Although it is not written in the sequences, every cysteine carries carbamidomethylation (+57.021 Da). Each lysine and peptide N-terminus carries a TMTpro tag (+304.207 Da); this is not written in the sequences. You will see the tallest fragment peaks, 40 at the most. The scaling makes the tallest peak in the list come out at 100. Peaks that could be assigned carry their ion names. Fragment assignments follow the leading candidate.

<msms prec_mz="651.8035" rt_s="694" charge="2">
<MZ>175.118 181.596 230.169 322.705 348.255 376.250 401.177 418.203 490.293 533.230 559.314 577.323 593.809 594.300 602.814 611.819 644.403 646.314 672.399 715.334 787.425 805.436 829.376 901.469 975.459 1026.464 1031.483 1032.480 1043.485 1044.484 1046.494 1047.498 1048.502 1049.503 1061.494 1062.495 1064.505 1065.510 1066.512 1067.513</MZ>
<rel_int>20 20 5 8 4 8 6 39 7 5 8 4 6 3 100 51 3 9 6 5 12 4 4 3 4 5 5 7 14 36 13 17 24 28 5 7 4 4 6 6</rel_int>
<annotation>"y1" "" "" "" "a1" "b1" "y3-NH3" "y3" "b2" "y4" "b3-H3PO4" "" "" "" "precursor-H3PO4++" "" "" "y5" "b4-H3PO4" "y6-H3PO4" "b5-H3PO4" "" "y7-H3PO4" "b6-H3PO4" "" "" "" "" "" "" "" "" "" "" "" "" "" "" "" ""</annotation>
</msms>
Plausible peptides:
- ANS[+79.9663]LDNER	99%
Formula: C43[13C]7H85N14[15N]2O22P
Calculated mass: 1301.5937 Da
Mass error: -1.0 ppm
Intensity explained: 45%
Bond coverage: 6 of 7
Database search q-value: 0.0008
Protein's organism: Mus musculus
Measured neutral mass: 1301.592 Da
Order taken from the database: N6-E7

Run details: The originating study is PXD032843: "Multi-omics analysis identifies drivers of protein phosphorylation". organism=Mus musculus. Sample conditions: strain: Collaborative Cross strains (mixed in multiplex); material: heart; treatment: fasted 6 hours; extract: Fe-NTA phosphopeptide enrichment; multiplexed samples: male and female mice of 58 Collaborative Cross strains plus pooled reference. Digestion enzyme: trypsin. The method of fragmentation was HCD.